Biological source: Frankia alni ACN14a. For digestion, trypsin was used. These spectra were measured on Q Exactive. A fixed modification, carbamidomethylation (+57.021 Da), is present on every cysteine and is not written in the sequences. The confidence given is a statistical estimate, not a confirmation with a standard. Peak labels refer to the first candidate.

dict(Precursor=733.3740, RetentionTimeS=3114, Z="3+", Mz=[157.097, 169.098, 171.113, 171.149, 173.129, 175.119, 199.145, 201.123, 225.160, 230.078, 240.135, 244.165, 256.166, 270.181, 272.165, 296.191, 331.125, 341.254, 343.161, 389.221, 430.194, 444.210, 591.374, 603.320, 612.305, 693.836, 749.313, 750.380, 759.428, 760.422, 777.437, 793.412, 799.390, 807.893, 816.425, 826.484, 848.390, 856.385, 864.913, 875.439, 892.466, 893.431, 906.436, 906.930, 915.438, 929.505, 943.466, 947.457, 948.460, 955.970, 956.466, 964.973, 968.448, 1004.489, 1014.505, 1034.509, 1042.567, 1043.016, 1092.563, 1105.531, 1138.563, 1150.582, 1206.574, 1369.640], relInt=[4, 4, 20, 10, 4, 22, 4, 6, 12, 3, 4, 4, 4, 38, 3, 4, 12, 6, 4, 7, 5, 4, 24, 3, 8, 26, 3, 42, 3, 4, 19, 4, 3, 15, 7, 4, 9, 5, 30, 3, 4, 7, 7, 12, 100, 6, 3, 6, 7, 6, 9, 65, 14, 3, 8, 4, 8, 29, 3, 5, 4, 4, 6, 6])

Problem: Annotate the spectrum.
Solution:
915.438,y15(2+)
964.973,y16(2+)
750.380,y12(2+)
270.181,b3
864.913,y14(2+)
1043.016,y18(2+)
693.836,y11(2+)
591.374,y4
175.119,y1
171.113,b2
777.437,y6
807.893,y13(2+)
906.930,y15-17(2+)
331.125,TND internal
171.149,VV-28 internal
956.466,y16-17(2+)
1014.505,y17(2+)
612.305,y10(2+)
389.221,y6(2+)
906.436,y15-18(2+)
1369.640,y11-17
955.970,y16-18(2+)
1206.574,y10-17
201.123,VT internal
430.194,VTND internal
1105.531,y9-17
444.210,TNDI internal
343.161,NDI internal
296.191,y4(2+)
173.129,VT-28 internal
199.145,VV internal
256.166,GVV internal
157.097,GV internal
1034.509,y18-17(2+)
892.466,y7
759.428,y6-18
230.078,ND internal
875.439,y7-17
1004.489,y8-17

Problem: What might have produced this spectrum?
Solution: LGVVTNDIYTTEDADFLRR
ID confidence: near certain, 99%

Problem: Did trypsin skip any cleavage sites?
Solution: Yes: after R18 (1 in all).

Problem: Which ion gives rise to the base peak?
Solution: m/z 915.438 = y15(2+); the last 15 residues (TNDIYTTEDADFLRR), charge 2+.

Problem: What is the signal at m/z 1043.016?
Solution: Peak m/z 1043.016 -> y18(2+): the last 18 residues (GVVTNDIYTTEDADFLRR), charge 2+.

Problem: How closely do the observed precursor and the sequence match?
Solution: Referenced to the computed m/z of 733.3744, the error is -0.6 ppm.